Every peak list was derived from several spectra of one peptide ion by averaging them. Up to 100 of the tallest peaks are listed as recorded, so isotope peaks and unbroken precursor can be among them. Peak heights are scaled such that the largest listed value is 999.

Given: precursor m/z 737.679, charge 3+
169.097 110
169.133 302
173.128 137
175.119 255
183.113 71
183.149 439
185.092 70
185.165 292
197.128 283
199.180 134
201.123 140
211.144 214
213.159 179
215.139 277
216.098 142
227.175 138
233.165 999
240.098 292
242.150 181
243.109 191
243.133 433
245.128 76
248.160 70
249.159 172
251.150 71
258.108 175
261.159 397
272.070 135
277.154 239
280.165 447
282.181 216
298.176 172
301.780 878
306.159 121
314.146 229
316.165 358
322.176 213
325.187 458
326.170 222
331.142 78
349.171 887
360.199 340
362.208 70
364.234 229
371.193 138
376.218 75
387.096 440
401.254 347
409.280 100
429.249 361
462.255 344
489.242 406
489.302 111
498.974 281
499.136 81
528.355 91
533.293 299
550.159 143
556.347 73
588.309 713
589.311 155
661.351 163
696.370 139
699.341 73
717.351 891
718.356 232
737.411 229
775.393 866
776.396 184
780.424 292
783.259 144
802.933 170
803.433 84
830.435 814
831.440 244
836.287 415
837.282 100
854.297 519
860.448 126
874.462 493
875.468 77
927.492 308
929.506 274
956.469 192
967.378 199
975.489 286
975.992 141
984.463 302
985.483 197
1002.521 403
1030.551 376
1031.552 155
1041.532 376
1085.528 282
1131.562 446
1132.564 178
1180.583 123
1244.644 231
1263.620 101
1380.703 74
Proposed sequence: EC(cam)DYSQALLEQVNQAISDK (very high, 99%)
Mods: carbamidomethylation on C2; Molecular formula: C92H147N25O36S; Bond coverage: 11 of 18; Source protein: Glycolate oxidase subunit GlcE (glcE, P52073); Position in protein: 4-22; Order taken from the database: E1-Q6, S17-K19
Labelled peaks: 349.17 is y3; 462.26 is y4; 533.29 is y5; 661.35 is y6; 775.39 is y7; 874.46 is y8; 1002.52 is y9; 1131.56 is y10; 1244.64 is y11; 783.26 is b6; 854.30 is b7; 967.38 is b8; 322.18 is y6-H2O^2; 272.07 is b2-H2O; 387.10 is b3-H2O; 550.16 is b4-H2O; 836.29 is b7-H2O; 314.15 is internal NQA; 371.19 is internal LEQ; 776.40 is y7 iso1; 837.28 is b7-H2O iso1; 875.47 is y8 iso1; 1132.56 is y10 iso1

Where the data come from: Sampled organism(s): Escherichia coli. Fragmented using HCD.